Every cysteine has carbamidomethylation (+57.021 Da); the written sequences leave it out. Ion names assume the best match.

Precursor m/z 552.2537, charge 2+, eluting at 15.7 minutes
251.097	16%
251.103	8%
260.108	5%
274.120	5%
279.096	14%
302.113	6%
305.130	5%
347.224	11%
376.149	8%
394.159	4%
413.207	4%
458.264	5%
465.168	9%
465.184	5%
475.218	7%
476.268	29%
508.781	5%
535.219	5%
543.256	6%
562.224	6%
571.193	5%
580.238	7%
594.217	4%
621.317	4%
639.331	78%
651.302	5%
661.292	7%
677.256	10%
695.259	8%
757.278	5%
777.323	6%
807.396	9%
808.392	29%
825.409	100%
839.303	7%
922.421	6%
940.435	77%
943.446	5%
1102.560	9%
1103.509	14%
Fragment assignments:
y3 +TVK	347.224
y4 +E	476.268
y5 +Y	639.331
y6 +W	825.409
y6++	413.207
y7 +D	940.435
b2 +YD	279.096
b5 +WYE	757.278
y5-H2O	621.317
y6-H2O	807.396
y7-H2O	922.421
a2	251.103
int. DW	302.113
int. YET-H2O	376.149
int. YET	394.159
int. WYET	580.238
int. DWYE	594.217
Top candidate: YDWYETVK (prob. 0.99)
Modified residues: none
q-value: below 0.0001
From protein: Alpha amylase catalytic region (Amuc_1637, B2UM13)
Observed mass: 1102.493 Da

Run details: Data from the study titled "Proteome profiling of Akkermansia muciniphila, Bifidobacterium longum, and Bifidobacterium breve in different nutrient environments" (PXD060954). Species of origin: Akkermansia muciniphila ATCC BAA-835. Recorded for this sample: strain: ATCC BAA-835; treatment: monoculture; medium: BHI base medium; material: cell pellet; time: 24 h. The sample was digested using trypsin. Acquired on timsTOF Pro.